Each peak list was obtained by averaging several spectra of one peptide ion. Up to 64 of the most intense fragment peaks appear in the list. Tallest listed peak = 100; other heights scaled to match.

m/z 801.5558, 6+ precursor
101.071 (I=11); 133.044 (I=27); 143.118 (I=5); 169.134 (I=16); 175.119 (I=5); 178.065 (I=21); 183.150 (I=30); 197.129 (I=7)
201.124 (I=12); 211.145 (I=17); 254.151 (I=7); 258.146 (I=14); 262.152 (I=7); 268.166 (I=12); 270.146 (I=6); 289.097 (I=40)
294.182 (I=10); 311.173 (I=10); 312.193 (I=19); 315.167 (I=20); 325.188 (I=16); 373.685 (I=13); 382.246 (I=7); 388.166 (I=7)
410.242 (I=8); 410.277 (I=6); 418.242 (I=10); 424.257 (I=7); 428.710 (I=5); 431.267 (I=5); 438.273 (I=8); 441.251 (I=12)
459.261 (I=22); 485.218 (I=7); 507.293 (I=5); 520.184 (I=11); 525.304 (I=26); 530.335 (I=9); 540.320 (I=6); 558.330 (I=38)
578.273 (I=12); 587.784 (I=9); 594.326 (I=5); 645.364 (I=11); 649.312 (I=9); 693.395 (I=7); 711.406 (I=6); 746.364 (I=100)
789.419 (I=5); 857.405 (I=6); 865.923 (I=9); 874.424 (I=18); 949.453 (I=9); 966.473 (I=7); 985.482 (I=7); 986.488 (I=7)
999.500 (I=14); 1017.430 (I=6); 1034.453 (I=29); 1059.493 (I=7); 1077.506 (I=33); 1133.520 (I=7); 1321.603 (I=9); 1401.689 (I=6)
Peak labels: Q immonium 101.071, C(cam) immonium 133.044, internal PV-CO 169.134, y(1) 175.119, a(2) 183.150, internal PV 197.129, internal IS 201.124, b(2) 211.145, internal PVG 254.151, internal GIS 258.146, y(2) 262.152, internal PLG 268.166, internal C[Carbamidomethyl]Q 289.097, b(3)-H2O 294.182, internal PVGG 311.173, b(3) 312.193, internal GGIS 315.167, internal QPV 325.188, y(7)++ 373.685, internal VC[Carbamidomethyl]Q 388.166, internal PVGGV 410.242, y(4) 418.242, internal PVGGI 424.257, y(8)-H2O++ 428.710, a(4) 431.267, internal PLGGI 438.273, b(4)-H2O 441.251, b(4) 459.261, internal VC[Carbamidomethyl]QP 485.218, internal PLGGIS 525.304, a(5) 530.335, b(5)-H2O 540.320, b(5) 558.330, y(5) 578.273, b(6) 645.364, y(6) 649.312, y(7) 746.364, b(8) 789.419, y(17)++ 865.923, y(8) 874.424, b(9) 949.453, y(9)-NH3 1017.430, y(9) 1034.453, y(20)++ 1059.493, b(10) 1077.506, y(10) 1133.520, y(12) 1321.603, b(14) 1401.689
Proposed sequence: PLTFVSSGC[Carbamidomethyl]QPLGGISSVC[Carbamidomethyl]QPVGGISTVC[Carbamidomethyl]QPVGGVSTVC[Carbamidomethyl]QPAC[Carbamidomethyl]GVSR
Probability correct: 90%
Modified residues: carbamidomethylation on C9, carbamidomethylation on C19, carbamidomethylation on C29, carbamidomethylation on C39 and carbamidomethylation on C43 | Calculated mass: 4803.2911 Da | Matched intensity: 85% | Backbone bonds with an ion: 21 of 46 | Source protein: Keratin-associated protein 11-1 (KRTAP11-1, Q8IUC1) | Location: 103-149 | Organism: Homo sapiens

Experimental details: Sample species: Homo sapiens. MS/MS fragmentation: HCD.